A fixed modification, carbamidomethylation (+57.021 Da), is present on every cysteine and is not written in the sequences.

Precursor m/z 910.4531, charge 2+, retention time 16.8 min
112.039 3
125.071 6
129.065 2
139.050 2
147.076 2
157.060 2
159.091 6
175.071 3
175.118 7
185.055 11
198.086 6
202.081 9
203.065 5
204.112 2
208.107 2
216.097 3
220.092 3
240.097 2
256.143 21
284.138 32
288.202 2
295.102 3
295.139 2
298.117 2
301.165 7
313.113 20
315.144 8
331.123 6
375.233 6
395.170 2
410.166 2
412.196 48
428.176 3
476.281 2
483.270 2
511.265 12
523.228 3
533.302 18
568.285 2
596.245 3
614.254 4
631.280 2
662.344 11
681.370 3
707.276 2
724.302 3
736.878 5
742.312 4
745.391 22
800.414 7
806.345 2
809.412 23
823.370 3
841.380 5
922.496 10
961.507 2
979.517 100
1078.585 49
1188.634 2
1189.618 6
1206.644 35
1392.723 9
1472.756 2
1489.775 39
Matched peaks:
- imm. W, 159.09
- a2, 175.07
- y1, 175.12
- b2-18, 185.06
- internal SQ-18, 198.09
- b2, 203.07
- internal SQ, 216.10
- internal PW-28, 256.14
- internal PW, 284.14
- y2, 288.20
- b3-18, 313.11
- internal WQ, 315.14
- b3, 331.12
- y3, 375.23
- b4-18, 410.17
- internal QPW, 412.20
- b4, 428.18
- y4, 476.28
- internal PWQV, 511.27
- y5, 533.30
- internal PWQVG, 568.29
- b5-18, 596.25
- b5, 614.25
- y6, 662.34
- internal PWQVGL, 681.37
- b6-18, 724.30
- y13-17^2+, 736.88
- b6, 742.31
- y13^2+, 745.39
- y14-18^2+, 800.41
- y7, 809.41
- b7-18, 823.37
- b7, 841.38
- y8, 922.50
- y9-18, 961.51
- y9, 979.52
- y10, 1078.59
- y11-18, 1188.63
- y11-17, 1189.62
- y11, 1206.64
- y12, 1392.72
- y13-17, 1472.76
- y13, 1489.78
Candidate peptides:
1. N(+0.98)SQPWQVGLFEGTSLR [95%]
Calculated mass: 1818.8901 Da | Mass error: +0.9 ppm | Bonds covered: 14 of 15 | From protein: Kallikrein-12 (KLK12, Q9UKR0) | Residues: 31-46 | Order not shown by the fragments: N1-S2

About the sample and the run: The origin of the sample is Homo sapiens. Development of a multiplex selected reaction monitoring assay for 15 human tissue kallikreins using synthetic heavy-labeled peptides. Performance was tested on several mass spectrometers and on seminal plasma, sweat and cervico-vaginal fluid. Synthetic kallikrein peptides and digested biological samples (seminal plasma, sweat) analysed on Q Exactive Plus; KLK4 immunoenrichment of seminal plasma. Digestion of the proteins employed trypsin. The technique used to fragment the peptides was HCD.